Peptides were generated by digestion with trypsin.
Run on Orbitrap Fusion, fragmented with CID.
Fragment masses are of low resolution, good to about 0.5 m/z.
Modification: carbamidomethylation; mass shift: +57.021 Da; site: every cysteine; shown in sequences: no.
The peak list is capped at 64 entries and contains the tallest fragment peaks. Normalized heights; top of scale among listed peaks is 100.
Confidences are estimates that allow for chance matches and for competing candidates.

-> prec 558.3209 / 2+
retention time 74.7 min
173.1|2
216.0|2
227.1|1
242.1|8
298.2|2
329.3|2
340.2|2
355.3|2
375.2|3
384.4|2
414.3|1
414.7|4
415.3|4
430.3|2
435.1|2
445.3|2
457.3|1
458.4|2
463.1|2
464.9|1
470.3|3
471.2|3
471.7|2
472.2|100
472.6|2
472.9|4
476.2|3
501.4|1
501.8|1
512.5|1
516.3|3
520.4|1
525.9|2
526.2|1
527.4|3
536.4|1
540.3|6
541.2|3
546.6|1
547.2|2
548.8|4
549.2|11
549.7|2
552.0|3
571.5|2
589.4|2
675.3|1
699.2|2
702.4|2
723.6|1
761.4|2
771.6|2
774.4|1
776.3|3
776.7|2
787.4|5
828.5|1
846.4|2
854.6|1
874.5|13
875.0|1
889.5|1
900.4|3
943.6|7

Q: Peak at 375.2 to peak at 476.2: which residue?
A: The residue mass of threonine (T) is 101.0, which matches the gap of 101.0.

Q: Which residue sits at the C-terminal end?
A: Arginine, written R.

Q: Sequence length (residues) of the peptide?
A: A total of 11 residues.

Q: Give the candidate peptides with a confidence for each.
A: TAPGSLLTSIR (confidence 0.99)

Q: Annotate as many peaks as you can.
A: 472.2 is y9^2, 549.2 is precursor-18^2, 242.1 is a3, 943.6 is y9, 527.4 is b6, 476.2 is y4, 375.2 is y3, 571.5 is y5-18, 771.6 is y7-18, 589.4 is y5